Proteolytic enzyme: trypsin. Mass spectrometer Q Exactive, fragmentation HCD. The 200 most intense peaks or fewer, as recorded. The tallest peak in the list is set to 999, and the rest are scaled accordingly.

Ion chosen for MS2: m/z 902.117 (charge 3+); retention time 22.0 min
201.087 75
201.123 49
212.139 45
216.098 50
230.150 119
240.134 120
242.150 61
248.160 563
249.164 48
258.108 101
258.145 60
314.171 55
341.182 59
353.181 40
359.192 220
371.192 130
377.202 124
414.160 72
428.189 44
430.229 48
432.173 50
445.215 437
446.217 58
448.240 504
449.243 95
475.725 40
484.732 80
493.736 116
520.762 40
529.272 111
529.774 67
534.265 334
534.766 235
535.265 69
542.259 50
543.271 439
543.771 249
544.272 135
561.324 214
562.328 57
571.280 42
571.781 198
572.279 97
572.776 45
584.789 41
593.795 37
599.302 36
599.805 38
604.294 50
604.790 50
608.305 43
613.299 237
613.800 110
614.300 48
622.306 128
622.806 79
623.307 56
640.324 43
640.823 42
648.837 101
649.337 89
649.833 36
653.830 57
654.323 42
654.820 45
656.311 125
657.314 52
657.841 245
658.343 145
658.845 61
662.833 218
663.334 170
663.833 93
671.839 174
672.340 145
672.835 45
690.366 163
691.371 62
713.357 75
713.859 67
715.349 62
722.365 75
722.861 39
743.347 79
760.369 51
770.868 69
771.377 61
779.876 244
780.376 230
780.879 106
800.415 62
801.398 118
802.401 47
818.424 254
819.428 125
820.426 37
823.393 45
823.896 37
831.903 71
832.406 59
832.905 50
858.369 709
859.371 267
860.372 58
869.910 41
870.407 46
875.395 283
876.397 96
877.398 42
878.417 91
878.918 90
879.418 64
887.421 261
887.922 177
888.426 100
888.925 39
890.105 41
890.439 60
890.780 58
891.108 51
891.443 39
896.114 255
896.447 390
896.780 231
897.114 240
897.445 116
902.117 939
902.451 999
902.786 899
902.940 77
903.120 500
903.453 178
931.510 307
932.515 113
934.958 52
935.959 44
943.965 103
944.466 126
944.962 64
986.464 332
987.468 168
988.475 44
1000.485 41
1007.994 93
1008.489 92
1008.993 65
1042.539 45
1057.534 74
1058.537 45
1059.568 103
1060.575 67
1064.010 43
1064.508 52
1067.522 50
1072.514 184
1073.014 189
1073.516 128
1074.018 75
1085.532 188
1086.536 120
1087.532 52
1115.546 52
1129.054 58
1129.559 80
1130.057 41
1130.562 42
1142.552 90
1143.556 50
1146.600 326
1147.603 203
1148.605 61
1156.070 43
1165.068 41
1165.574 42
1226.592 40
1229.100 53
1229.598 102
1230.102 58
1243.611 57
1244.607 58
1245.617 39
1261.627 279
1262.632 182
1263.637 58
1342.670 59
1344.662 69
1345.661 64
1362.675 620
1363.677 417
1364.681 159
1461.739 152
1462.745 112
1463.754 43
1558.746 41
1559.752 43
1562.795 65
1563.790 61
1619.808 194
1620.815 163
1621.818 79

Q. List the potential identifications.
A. SGSGRPNSDKVGTVTDSQIQEIAETK
Confidence in the match: 99%
Other possibilities: nothing close

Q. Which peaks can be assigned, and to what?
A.
ion	m/z
int(AE)	201.087
int(TV)	201.123
int(SQ)	216.098
y2-H2O	230.150
int(VGT-H2O)	240.134
int(QI)	242.150
y2	248.160
y2 isotope	249.164
int(QE)	258.108
int(VGT)	258.145
int(EIA)	314.171
int(IQE-H2O)	353.181
y3-H2O	359.192
int(IQE)	371.192
y3	377.202
int(PNSD)	414.160
b5-NH3	428.189
y4-H2O	430.229
int(TDSQ)	432.173
b5	445.215
b5 isotope	446.217
y4	448.240
y4 isotope	449.243
b10-H2O 2+	484.732
b10 2+	493.736
b11-H2O 2+	534.265
b11-H2O 2+ isotope	534.766
b11-H2O 2+ 2nd isotope	535.265
int(PNSDK)	542.259
b11 2+	543.271
b11 2+ isotope	543.771
b11 2+ 2nd isotope	544.272
y5	561.324
y5 isotope	562.328
b12 2+	571.781
b12 2+ isotope	572.279
b12 2+ 2nd isotope	572.776
b13-H2O 2+	613.299
b13-H2O 2+ isotope	613.800
b13-H2O 2+ 2nd isotope	614.300
b13 2+	622.306
b13 2+ isotope	622.806
b13 2+ 2nd isotope	623.307
b7	656.311
b7 isotope	657.314
b14-H2O 2+	662.833
b14-H2O 2+ isotope	663.334
b14-H2O 2+ 2nd isotope	663.833
b14 2+	671.839
b14 2+ isotope	672.340
y6	690.366
y6 isotope	691.371
b15-H2O 2+	713.357
b15-H2O 2+ isotope	713.859
a8	715.349
b15 2+	722.365
b15 2+ isotope	722.861
b8	743.347
b16-H2O 2+	770.868
b16 2+	779.876
b16 2+ isotope	780.376
b16 2+ 2nd isotope	780.879
y7-H2O	800.415
y7-NH3	801.398
y7-NH3 isotope	802.401
y7	818.424
y7 isotope	819.428
y7 2nd isotope	820.426
b17 2+	823.393
b17 2+ isotope	823.896
b9	858.369
b9 isotope	859.371
b9 2nd isotope	860.372
b18-H2O 2+	878.417
b18-H2O 2+ isotope	878.918
b18-H2O 2+ 2nd isotope	879.418
b18 2+	887.421
b18 2+ isotope	887.922
b18 2+ 2nd isotope	888.426
b18 2+ 3rd isotope	888.925
precursor-H2O 3+	896.114
precursor-H2O 3+ isotope	896.447
precursor-H2O 3+ 2nd isotope	896.780
precursor-H2O 3+ 3rd isotope	897.114
precursor 3+	902.117
precursor 3+ isotope	902.451
precursor 3+ 2nd isotope	902.786
precursor 3+ 3rd isotope	903.120
y8	931.510
y8 isotope	932.515
b19-H2O 2+	934.958
b19 2+	943.965
b19 2+ isotope	944.466
b19 2+ 2nd isotope	944.962
b10	986.464
b10 isotope	987.468
b10 2nd isotope	988.475
b20 2+	1007.994
b20 2+ isotope	1008.489
b20 2+ 2nd isotope	1008.993
y9-NH3	1042.539
a11	1057.534
a11 isotope	1058.537
y9	1059.568
y9 isotope	1060.575
b21-NH3 2+	1064.010
b21-NH3 2+ isotope	1064.508
b11-H2O	1067.522
b21 2+	1072.514
b21 2+ isotope	1073.014
b21 2+ 2nd isotope	1073.516
b21 2+ 3rd isotope	1074.018
b11	1085.532
b11 isotope	1086.536
b11 2nd isotope	1087.532
b22 2+	1129.054
b22 2+ isotope	1129.559
b22 2+ 2nd isotope	1130.057
b22 2+ 3rd isotope	1130.562
b12	1142.552
b12 isotope	1143.556
y10	1146.600
y10 isotope	1147.603
y10 2nd isotope	1148.605
b23-NH3 2+	1156.070
b24 2+	1229.100
b24 2+ isotope	1229.598
b24 2+ 2nd isotope	1230.102
b13	1243.611
y11-NH3	1244.607
y11-NH3 isotope	1245.617
y11	1261.627
y11 isotope	1262.632
y11 2nd isotope	1263.637
b14	1342.670
y12-H2O	1344.662
y12-H2O isotope	1345.661
y12	1362.675
y12 isotope	1363.677
y12 2nd isotope	1364.681
y13	1461.739
y13 isotope	1462.745
y13 2nd isotope	1463.754
b16	1558.746
b16 isotope	1559.752
y14	1562.795
y14 isotope	1563.790
y15	1619.808
y15 isotope	1620.815
y15 2nd isotope	1621.818

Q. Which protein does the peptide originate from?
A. Large ribosomal subunit protein uL11 (rplK, B6ENR7), residues 88 to 113.

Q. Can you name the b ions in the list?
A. b5, b7, b8, b9, b10, b11, b12, b13, b14, b15, b16, b17, b18, b19, b20, b21, b22 and b24.

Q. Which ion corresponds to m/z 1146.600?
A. Identity of m/z 1146.600: y10 - the last 10 residues (SQIQEIAETK), charge 1+.